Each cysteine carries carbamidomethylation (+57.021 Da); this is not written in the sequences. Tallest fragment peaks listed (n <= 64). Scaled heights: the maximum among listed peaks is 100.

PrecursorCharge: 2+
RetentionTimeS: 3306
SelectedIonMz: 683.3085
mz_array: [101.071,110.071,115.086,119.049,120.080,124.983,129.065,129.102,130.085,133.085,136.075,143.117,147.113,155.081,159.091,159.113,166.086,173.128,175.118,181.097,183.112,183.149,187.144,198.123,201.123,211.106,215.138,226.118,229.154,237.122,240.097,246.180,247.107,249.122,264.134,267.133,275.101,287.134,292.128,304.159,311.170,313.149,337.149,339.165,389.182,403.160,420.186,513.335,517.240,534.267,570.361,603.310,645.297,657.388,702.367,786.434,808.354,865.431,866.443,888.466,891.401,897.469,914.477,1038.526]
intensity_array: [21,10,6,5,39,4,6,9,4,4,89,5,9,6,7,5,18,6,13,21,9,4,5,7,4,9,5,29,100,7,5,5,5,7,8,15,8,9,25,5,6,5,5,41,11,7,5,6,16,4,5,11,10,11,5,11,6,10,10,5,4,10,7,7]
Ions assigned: y1+ +F (166.086), y2+ +T (267.133), b2+ +YQ (292.128), b3+ +P (389.182), b4+ +Q (517.240), b6+ +YQ (808.354), y2-H2O+ (249.122), b2-NH3+ (275.101), a2+ (264.134), internal QYQ (420.186), internal PQYQQ (645.297), imm(Q) (101.071), imm(F) (120.080), imm(Y) (136.075)
Shortlist:
1. YQPQYQQYTF, probability 99%
Precursor mass error: -0.9 ppm
Bond coverage: 6 of 9
From protein: Statherin (STATH, P02808)
Location: 53-62
Organism: Homo sapiens
Peptide ends: one end was not made by the enzyme
Order taken from the database: Y1-Q2, Y5-Q6, Q7-Y8

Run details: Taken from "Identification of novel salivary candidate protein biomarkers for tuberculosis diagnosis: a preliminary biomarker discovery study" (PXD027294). The sample under study is from Homo sapiens. Sample details: material: saliva. Digestion protease: trypsin. MS2 spectra: HCD, acquired on Q Exactive.